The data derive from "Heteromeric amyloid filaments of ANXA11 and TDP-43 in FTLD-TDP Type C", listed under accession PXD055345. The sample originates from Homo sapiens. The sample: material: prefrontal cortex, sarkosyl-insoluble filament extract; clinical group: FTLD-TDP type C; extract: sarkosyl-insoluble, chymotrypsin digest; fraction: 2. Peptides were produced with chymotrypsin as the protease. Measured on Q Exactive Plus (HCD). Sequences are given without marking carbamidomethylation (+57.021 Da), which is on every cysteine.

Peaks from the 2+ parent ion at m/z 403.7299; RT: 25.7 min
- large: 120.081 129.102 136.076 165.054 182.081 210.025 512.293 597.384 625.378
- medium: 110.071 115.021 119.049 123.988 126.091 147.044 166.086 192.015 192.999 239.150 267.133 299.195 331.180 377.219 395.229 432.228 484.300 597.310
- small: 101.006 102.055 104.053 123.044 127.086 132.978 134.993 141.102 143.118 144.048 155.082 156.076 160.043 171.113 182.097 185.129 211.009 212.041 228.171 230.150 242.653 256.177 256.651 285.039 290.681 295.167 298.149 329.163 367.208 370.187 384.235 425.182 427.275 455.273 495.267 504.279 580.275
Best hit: VRQAGLY
Estimated confidence: good, 95%
Runners-up: none close
Modified residues: none
Theoretical neutral mass: 805.4446 Da
Mass error: +0.8 ppm
Matched intensity: 45%
Protein: Very-long-chain (3R)-3-hydroxyacyl-CoA dehydratase 2 (HACD2, Q6Y1H2)
Position in protein: 194-200
Precursor neutral mass: 805.445 Da
Order not fixed by the main ion series: V1-R2
Assigned peaks: 182.081 -> y1 | 597.384 -> a6 | 136.076 -> Imm-Y | 625.378 -> b6 | 512.293 -> b5 | 484.300 -> a5 | 239.150 -> b2-17 | 455.273 -> b4 | 384.235 -> b3 | 295.167 -> y2 | 427.275 -> a4 | 256.651 -> b5^2+ | 256.177 -> b2 | 367.208 -> b3-17 | 495.267 -> b5-17